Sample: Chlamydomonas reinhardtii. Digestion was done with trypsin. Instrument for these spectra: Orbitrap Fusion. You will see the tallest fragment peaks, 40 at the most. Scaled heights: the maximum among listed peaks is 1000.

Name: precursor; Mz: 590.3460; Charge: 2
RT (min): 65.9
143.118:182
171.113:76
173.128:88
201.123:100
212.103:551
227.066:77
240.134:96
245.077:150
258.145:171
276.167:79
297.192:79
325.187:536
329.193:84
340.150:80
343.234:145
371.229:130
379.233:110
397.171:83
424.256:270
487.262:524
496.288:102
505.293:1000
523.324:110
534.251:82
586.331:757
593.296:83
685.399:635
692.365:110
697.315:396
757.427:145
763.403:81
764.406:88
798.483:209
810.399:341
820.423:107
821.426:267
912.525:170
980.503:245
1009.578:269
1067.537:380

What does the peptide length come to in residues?
The peptide has 12 residues.

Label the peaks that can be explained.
{"329.193": "y3", "487.262": "y5", "586.331": "y6", "685.399": "y7", "798.483": "y8", "912.525": "y9", "1009.578": "y10", "505.293": "y10^2+", "171.113": "b2", "496.288": "y10-H2O^2+", "143.118": "a2", "212.103": "internal PN", "240.134": "internal VGT-H2O", "258.145": "internal VGT", "325.187": "internal PNI", "424.256": "internal VPNI", "523.324": "internal PNIVV"}

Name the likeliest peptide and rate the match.
1) AVPNIVVGTPGR (prob. 99%)

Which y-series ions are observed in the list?
y3, y5, y6, y7, y8, y9 and y10.